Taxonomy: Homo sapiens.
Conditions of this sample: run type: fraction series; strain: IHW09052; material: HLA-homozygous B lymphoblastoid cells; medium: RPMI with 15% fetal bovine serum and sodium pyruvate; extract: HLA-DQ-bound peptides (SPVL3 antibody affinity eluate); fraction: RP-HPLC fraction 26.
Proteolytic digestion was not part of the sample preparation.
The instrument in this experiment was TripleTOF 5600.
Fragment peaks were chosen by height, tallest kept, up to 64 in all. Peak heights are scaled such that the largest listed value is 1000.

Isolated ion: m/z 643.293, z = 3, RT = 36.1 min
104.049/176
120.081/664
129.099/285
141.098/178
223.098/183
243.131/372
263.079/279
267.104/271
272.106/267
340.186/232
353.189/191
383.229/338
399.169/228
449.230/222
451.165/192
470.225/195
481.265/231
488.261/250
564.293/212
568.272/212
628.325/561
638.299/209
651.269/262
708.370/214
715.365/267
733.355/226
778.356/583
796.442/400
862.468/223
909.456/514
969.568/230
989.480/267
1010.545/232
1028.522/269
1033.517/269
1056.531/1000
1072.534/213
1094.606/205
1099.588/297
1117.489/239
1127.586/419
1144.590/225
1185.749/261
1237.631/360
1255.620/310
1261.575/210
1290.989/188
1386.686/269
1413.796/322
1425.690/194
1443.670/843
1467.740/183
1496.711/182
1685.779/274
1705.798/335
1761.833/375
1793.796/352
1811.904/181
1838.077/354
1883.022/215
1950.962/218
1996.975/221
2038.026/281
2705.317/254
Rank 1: HSREQASLFAQMGFDGF
Confidence: very likely, 90%
Molecular formula: C85H122N24O26S
Theoretical neutral mass: 1926.8683 Da
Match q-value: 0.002
From protein: Lysosomal alpha-mannosidase (MAN2B1, O00754)
Measured neutral mass: 1926.857 Da
Residues the ladder does not order: H1-Q5, A6-L8, F14-D15, G16-F17
Labelled peaks: 104.049 = b2-H2O 2+ | 120.081 = imm. F | 451.165 = int MGFD | 564.293 = b10 2+ | 628.325 = b11 2+ | 638.299 = b5 | 778.356 = b7-H2O | 909.456 = b8 | 1056.531 = b9 | 1099.588 = a10 | 1127.586 = b10 | 1237.631 = b11-H2O | 1255.620 = b11 | 1386.686 = b12 | 1425.690 = b13-H2O | 1443.670 = b13 | 1685.779 = y15-H2O | 1705.798 = b15